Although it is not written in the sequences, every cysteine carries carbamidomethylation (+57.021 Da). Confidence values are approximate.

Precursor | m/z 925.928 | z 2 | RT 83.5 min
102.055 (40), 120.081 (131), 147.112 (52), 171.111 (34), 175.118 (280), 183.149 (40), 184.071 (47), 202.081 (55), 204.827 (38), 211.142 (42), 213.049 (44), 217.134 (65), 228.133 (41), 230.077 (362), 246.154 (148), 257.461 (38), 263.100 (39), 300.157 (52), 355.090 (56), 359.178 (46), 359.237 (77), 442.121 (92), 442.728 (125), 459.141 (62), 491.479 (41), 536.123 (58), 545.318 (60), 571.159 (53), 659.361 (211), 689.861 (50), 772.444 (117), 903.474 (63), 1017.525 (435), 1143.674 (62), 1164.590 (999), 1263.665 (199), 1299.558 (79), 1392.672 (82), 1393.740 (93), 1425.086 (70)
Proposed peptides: {"NDNDEVFNMINWIAR": "99%"}
Share of listed intensity explained: 74%
Backbone bonds with an ion: 12 of 14
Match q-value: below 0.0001
Observed mass: 1849.841 Da
Annotated peaks:
- 1164.590: y9+
- 1017.525: y8+
- 230.077: b2+
- 175.118: y1+
- 659.361: y5+
- 1263.665: y10+
- 246.154: y2+
- 120.081: immonium F
- 772.444: y6+
- 442.121: b4-NH3+
- 359.237: y3+
- 903.474: y7+
- 459.141: b4+
- 545.318: y4+
- 202.081: a2+
- 571.159: b5-NH3+
- 213.049: b2-NH3+
- 228.133: IN internal
- 102.055: immonium E

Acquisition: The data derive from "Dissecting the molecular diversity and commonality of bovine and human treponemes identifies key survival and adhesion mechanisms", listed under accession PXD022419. Conditions of this sample: material: cell pellet. The protease here was trypsin. Note that the instrument was Q Exactive.